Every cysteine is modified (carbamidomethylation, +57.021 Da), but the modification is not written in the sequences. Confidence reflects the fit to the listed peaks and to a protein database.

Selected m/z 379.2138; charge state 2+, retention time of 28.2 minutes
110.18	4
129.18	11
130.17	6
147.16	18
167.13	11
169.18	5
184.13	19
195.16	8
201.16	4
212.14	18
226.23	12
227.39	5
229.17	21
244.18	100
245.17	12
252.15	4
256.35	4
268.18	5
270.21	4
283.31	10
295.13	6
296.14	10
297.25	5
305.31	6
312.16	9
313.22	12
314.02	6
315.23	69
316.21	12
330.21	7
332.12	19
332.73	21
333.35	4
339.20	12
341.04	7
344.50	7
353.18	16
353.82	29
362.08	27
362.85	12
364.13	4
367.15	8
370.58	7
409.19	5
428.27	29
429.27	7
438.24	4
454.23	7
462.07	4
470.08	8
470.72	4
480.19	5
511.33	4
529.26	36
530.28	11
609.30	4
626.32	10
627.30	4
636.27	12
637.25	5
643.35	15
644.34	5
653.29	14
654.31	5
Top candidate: NNTLAPK (0.50); else NNTIAPK (0.50)
The I/L forms fit the peaks equally well.
Peak identities (best match):
147.16 → y1+
244.18 → y2+
315.23 → y3+
428.27 → y4+
529.26 → y5+
643.35 → y6+
229.17 → b2+
330.21 → b3+
129.18 → y1-H2O+
226.23 → y2-H2O+
511.33 → y5-H2O+
626.32 → y6-NH3+
212.14 → b2-NH3+
312.16 → b3-H2O+
201.16 → a2+
313.22 → b3-NH3+ or y6-H2O++
429.27 → y4+ iso1
530.28 → y5+ iso1
627.30 → y6-NH3+ iso1
644.34 → y6+ iso1

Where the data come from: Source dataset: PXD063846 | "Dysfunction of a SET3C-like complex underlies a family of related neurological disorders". The sample was obtained from Mus musculus. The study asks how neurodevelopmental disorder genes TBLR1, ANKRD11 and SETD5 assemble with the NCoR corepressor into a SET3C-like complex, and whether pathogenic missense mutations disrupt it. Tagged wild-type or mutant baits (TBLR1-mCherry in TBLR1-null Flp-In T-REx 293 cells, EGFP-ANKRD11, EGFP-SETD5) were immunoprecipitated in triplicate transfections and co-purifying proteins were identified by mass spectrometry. Conditions of this sample: material: cells; treatment: bait: wild-type EGFP-ANKRD11. Proteins were subjected to digestion with trypsin. Ion dissociation was performed by HCD. The fragment scans are low resolution (about ±0.5 m/z).